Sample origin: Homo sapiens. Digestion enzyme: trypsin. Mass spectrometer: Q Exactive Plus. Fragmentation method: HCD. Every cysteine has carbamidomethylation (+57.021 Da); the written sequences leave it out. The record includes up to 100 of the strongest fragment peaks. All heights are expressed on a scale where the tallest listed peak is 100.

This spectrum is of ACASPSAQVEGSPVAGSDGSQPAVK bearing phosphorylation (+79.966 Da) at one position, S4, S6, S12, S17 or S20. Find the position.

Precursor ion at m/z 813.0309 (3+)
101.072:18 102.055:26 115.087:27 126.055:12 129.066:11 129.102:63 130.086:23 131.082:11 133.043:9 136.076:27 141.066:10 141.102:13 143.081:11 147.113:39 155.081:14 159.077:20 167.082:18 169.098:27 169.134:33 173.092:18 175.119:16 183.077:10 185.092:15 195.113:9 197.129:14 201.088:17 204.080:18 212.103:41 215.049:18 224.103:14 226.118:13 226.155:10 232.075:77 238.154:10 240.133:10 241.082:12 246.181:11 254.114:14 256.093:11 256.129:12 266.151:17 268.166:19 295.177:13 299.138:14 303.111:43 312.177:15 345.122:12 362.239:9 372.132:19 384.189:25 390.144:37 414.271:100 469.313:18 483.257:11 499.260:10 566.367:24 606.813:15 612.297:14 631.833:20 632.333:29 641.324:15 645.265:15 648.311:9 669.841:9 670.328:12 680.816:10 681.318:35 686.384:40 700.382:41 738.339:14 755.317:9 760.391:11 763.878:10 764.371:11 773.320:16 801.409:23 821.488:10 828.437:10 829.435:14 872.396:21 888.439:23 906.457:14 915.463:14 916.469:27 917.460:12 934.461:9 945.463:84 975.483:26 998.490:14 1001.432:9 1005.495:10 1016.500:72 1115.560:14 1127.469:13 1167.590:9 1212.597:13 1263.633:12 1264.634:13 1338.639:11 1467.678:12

y(9) at 888.439, y(10) at 945.463 and y(11) at 1016.500: consistent with S12, not with S17. b(7) at 645.265, b(8) at 773.320 and b(9) at 872.396 can be explained by S12 but not by S6. On the basis of b(4) at 390.144, b(8) at 773.320 and b(9) at 872.396, the site that fits is S12, not S4. Modified at S12: ACASPSAQVEGS[Phospho]PVAGSDGSQPAVK.

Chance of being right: 99%
Matched peaks: 101.072 is Imm-Q, 102.055 is Imm-E, 129.066 is int. AG, 129.102 is y(1)-H2O, 130.086 is y(1)-NH3, 131.082 is int. AS-CO, 133.043 is Imm-C(cam), 141.066 is int. AS-H2O, 141.102 is int. PA-CO, 147.113 is y(1), 159.077 is int. AS, 167.082 is int. SP-H2O, 169.098 is int. PA, 169.134 is int. PV-CO, 185.092 is int. SP, 197.129 is int. PV, 204.080 is a(2), 226.118 is int. QP, 232.075 is b(2), 246.181 is y(2), 256.129 is int. ASP, 268.166 is int. PVA, 303.111 is b(3), 372.132 is b(4)-H2O, 384.189 is int. PSAQ, 390.144 is b(4), 414.271 is y(4), 483.257 is int. PSAQV, 606.813 is y(13)²⁺, 612.297 is int. PSAQVE, 641.324 is y(14)-H3PO4²⁺, 645.265 is b(7), 669.841 is y(15)-H3PO4²⁺, 686.384 is y(7), 755.317 is b(8)-H2O, 773.320 is b(8), 801.409 is y(8), 872.396 is b(9), 888.439 is y(9), 945.463 is y(10), 975.483 is y(21)-H3PO4²⁺, 998.490 is y(11)-H2O, 1001.432 is b(10), 1016.500 is y(11), 1115.560 is y(12), 1127.469 is b(12)-H3PO4